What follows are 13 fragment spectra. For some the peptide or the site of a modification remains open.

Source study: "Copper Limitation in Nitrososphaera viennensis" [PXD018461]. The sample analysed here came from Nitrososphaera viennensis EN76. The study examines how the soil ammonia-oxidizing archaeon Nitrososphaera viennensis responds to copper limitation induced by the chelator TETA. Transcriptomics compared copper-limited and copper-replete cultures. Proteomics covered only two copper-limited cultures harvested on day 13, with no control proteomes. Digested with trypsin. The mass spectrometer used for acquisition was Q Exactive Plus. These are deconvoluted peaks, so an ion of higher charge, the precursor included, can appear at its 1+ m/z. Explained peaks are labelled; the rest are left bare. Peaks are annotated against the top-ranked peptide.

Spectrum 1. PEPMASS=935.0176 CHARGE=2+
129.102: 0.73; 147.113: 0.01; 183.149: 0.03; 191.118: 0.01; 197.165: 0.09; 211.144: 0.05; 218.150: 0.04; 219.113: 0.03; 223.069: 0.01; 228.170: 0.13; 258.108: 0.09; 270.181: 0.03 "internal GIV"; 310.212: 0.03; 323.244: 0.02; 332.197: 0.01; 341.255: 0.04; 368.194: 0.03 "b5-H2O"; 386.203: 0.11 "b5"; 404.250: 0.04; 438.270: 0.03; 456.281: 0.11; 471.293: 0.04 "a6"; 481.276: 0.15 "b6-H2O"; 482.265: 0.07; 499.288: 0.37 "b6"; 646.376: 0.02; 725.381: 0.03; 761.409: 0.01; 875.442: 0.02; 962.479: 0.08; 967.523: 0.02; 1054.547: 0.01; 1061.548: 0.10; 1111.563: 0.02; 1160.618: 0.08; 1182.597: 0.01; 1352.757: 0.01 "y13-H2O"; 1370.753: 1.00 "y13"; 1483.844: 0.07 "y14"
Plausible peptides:
* GTGLGLFISKGIVEAHGGR, tentative, 60%
* other, tentative, 40%

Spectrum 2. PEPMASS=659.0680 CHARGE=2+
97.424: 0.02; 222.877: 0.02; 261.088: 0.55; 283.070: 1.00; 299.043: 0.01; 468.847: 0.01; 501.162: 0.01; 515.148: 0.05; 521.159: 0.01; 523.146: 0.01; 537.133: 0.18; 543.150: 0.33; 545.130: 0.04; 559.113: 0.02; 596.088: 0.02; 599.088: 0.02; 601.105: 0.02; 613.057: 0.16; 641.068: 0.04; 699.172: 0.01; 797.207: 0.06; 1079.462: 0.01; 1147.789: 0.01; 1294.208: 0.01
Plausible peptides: no confident match

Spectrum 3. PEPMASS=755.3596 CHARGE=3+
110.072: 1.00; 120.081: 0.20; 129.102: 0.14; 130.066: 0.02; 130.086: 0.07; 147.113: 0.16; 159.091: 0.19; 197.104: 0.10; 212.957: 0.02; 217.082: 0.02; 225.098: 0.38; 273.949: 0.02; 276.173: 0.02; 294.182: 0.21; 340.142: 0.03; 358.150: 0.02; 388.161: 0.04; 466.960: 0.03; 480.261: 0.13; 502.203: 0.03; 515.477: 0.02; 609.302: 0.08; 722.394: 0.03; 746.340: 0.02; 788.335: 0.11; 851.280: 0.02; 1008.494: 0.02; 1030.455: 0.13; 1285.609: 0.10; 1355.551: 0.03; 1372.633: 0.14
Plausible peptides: not identified

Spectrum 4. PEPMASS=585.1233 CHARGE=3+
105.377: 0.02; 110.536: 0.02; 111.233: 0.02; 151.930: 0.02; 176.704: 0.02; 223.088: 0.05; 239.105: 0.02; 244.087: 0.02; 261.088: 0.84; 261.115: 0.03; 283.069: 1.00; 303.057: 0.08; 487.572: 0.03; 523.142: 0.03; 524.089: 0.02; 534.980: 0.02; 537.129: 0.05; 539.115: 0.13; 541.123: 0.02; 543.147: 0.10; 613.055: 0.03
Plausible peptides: no peptide assigned

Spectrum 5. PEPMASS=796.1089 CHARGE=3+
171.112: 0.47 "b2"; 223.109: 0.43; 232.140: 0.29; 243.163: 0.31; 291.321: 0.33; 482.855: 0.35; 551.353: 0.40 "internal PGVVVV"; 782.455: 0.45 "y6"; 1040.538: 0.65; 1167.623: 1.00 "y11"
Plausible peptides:
* VAEPGVVVVIANAGAEGAYFILAR, tentative, 60%
* other, tentative, 40%

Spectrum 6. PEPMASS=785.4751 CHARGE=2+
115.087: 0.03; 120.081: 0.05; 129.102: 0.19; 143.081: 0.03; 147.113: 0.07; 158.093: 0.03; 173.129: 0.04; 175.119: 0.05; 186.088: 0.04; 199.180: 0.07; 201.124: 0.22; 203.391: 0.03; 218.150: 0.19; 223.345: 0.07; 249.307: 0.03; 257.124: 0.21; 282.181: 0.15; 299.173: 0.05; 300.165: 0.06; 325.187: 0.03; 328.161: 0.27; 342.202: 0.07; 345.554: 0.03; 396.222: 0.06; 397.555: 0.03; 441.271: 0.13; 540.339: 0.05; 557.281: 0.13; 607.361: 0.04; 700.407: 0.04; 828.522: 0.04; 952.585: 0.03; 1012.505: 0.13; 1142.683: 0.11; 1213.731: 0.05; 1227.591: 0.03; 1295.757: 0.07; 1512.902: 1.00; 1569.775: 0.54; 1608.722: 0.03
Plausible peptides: unknown

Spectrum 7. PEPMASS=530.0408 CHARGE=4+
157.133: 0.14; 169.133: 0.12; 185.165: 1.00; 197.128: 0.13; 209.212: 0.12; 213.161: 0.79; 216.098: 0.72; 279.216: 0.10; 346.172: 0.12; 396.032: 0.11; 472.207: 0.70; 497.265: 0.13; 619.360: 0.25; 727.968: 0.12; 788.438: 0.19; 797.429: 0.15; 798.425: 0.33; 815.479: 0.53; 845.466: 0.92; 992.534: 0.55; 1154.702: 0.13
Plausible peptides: unknown

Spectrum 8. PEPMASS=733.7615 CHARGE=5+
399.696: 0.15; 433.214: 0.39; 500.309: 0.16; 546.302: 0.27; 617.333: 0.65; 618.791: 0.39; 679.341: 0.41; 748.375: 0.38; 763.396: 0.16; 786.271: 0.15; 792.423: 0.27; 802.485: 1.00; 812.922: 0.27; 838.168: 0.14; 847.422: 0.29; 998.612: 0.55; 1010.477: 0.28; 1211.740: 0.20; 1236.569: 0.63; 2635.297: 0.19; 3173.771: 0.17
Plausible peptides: none found

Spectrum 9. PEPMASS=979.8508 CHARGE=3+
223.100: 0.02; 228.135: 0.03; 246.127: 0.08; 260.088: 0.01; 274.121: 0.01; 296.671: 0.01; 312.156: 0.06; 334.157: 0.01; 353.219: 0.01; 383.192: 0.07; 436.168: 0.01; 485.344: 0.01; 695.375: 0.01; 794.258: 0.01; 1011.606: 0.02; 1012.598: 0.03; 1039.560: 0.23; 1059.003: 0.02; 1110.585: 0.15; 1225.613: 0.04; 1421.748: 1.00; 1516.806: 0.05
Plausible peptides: none found

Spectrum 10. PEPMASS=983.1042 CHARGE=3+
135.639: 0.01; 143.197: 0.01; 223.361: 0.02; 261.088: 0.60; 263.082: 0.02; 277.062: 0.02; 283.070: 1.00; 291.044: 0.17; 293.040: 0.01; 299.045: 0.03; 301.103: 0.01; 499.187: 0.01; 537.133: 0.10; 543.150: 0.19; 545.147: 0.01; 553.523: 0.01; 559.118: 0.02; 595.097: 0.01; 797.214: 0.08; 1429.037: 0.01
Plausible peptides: unknown

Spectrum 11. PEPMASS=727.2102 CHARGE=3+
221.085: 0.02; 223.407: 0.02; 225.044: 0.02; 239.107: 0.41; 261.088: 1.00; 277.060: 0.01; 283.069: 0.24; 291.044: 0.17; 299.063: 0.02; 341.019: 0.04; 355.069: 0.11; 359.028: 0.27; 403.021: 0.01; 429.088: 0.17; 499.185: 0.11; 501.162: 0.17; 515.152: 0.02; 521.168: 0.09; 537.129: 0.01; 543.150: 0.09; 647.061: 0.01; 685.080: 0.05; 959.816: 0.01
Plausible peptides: unidentified

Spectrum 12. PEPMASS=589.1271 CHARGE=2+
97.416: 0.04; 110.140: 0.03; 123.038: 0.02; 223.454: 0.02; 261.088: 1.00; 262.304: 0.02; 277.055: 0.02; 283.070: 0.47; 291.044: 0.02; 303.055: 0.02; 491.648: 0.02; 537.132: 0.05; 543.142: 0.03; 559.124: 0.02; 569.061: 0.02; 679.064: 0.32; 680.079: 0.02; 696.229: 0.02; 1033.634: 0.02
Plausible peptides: unidentified

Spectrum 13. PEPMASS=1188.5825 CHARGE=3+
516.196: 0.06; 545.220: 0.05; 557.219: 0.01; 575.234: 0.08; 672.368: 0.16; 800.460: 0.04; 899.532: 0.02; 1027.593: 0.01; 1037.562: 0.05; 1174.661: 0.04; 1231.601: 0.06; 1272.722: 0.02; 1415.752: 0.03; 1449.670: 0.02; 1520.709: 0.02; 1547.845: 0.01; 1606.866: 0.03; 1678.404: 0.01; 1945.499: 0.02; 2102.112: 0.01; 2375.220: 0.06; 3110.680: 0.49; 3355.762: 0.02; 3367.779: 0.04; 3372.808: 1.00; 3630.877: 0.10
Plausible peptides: not identified